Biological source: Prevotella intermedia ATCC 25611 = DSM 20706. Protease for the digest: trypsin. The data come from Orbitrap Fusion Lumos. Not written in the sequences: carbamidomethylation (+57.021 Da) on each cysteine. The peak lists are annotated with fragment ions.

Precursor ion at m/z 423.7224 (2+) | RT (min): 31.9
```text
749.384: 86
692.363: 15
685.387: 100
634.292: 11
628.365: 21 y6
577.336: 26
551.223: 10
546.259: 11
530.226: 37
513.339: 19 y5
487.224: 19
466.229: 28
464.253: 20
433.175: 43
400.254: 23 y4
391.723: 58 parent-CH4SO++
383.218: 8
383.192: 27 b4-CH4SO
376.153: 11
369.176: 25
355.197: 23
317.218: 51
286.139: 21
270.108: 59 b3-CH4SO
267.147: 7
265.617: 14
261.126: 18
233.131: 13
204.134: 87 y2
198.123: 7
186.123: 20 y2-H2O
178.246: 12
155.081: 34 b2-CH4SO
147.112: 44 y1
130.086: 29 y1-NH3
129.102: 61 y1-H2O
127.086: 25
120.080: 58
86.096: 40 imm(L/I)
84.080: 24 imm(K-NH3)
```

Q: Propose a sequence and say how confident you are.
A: {"M[Oxidation]ADLPVGK": "99%"}

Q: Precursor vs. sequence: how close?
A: The deviation from the calculated m/z of 423.7231 is -1.7 ppm.

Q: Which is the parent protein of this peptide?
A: TonB-dependent receptor (CTM46_01515, A0A2D3LI43), residues 63 to 70 (shared; other genes: 11).